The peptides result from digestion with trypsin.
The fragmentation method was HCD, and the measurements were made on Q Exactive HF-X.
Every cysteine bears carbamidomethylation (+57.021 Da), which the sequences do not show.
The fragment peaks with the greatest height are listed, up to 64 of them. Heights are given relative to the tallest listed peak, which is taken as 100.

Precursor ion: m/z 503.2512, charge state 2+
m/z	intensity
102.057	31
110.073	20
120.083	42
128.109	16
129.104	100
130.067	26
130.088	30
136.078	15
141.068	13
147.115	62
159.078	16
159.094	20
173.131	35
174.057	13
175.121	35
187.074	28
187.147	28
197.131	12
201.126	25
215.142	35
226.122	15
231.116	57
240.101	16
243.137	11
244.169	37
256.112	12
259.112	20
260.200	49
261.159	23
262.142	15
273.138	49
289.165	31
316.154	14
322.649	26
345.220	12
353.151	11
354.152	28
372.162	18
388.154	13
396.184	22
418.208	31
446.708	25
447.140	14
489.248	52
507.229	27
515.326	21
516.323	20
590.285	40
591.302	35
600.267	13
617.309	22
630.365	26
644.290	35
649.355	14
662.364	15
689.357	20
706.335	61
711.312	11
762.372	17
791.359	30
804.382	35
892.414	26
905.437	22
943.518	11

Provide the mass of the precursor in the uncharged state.
Computed: 1004.488 Da. Method: (m/z − 1.00728) × 2.

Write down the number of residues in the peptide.
Length: 9 residues.

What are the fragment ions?
110.07 → immonium H
120.08 → immonium F
129.10 → y1-H2O
130.09 → y1-NH3
147.12 → y1
187.15 → a2
197.13 → b2-H2O
215.14 → b2
261.16 → y3
322.65 → y6++
396.18 → y7++
446.71 → y8++
507.23 → y5
644.29 → y6
791.36 → y7
892.41 → y8

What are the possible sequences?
{"ITFHMDGGK": "99%"}

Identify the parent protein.
Two-component system regulatory protein YycI (yycI, A0AAW9K238, Carnobacterium maltaromaticum), residues 173 to 181.

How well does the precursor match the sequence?
Calculated m/z: 503.2448; error: +12.8 ppm.

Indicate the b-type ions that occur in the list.
b2.

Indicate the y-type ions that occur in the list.
y1, y3, y5, y6, y7 and y8.